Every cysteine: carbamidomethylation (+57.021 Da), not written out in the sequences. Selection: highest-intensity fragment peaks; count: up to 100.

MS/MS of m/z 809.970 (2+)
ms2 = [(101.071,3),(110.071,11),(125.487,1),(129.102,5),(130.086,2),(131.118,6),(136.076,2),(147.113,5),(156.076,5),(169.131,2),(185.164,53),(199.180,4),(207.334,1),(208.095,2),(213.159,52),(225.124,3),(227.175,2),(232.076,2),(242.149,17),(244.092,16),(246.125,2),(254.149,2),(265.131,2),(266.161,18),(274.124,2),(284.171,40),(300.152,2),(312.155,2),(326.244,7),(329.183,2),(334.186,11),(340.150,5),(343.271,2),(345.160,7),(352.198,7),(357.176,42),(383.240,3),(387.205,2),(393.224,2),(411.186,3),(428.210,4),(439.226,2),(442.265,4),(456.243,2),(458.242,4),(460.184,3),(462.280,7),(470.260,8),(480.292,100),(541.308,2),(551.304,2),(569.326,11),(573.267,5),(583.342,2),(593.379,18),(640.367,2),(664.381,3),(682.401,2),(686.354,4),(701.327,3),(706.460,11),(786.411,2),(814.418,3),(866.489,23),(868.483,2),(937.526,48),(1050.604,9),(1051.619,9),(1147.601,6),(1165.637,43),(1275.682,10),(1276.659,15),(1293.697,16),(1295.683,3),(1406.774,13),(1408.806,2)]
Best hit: VIIQDIACLLPVHK
Confidence: secure, 99%
Modified residues: only the fixed ones
Calculated monoisotopic mass: 1617.9276 Da
Share of listed intensity explained: 85%
Cleavages seen: 12 of 13
Order not fixed by the main ion series: V1-I2
Fragment annotation:
101.071,imm Q
110.071,imm H
129.102,y1-H2O
130.086,y1-NH3
147.113,y1
185.164,a2
199.180,int. II-CO
213.159,b2
227.175,int. II
232.076,int. AC
242.149,int. IQ
244.092,int. QD
266.161,y2-H2O
284.171,y2
300.152,int. DIA
326.244,b3
334.186,int. PVH
345.160,int. IAC
357.176,int. IQD
383.240,y3
387.205,int. CLL
428.210,int. QDIA
458.242,int. IACL
460.184,int. DIAC
462.280,y4-H2O
470.260,int. IIQD
480.292,y4
569.326,b5
593.379,y5
706.460,y6
866.489,y7
937.526,y8
1050.604,y9
1165.637,y10
1275.682,y11-H2O
1276.659,y11-NH3
1293.697,y11
1406.774,y12

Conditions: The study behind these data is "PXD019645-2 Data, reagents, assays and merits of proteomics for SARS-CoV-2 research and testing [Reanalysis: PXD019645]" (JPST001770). Proteins were subjected to digestion with trypsin. Mass spectrometer used: Orbitrap Fusion Lumos.